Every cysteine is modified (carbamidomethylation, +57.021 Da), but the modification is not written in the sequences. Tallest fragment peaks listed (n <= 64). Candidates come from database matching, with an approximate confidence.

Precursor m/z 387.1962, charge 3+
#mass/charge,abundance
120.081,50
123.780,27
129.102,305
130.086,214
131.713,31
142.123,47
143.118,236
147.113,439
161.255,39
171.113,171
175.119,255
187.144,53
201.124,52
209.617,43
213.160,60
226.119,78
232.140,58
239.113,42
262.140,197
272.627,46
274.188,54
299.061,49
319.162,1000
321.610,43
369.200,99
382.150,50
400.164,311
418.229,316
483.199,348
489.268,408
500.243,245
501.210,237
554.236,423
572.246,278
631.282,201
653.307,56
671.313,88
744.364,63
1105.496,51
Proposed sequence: DFHTAVAVGDK
Chance of being right: 0.99
Close rivals: none in contention
Elemental formula: C51H78N14O17; Theoretical neutral mass: 1158.5669 Da; Precursor error: -0.1 ppm; Explained intensity: 77%; Protein: Kelch domain-containing protein 3 (LOC113497369, A0A7E5VWJ1); Location: 173-183; Residues whose order the peaks leave open: D1-H3
What each peak is:
120.081  imm(F)
129.102  y1-18
130.086  y1-17
143.118  internal-AV-28
147.113  y1
171.113  internal-AV
209.617  y4^2
239.113  internal-HT
262.140  y2
319.162  y3
382.150  b3-18
400.164  b3
418.229  y4
483.199  b4-18
489.268  y5
501.210  b4
554.236  b5-18
572.246  b5
653.307  b6-18
671.313  b6

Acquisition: Species listed for the study: Spodoptera frugiperda and Trichoplusia ni. Experimental condition: strain: High Five; material: cells; extract: tryptic peptides, high pH reversed-phase prefractionated; method: MaxQuant Andromeda peak list, HCD FTMS. The proteins were cleaved with trypsin. Fragment peaks have been charge-reduced to 1+ wherever their charge could be determined.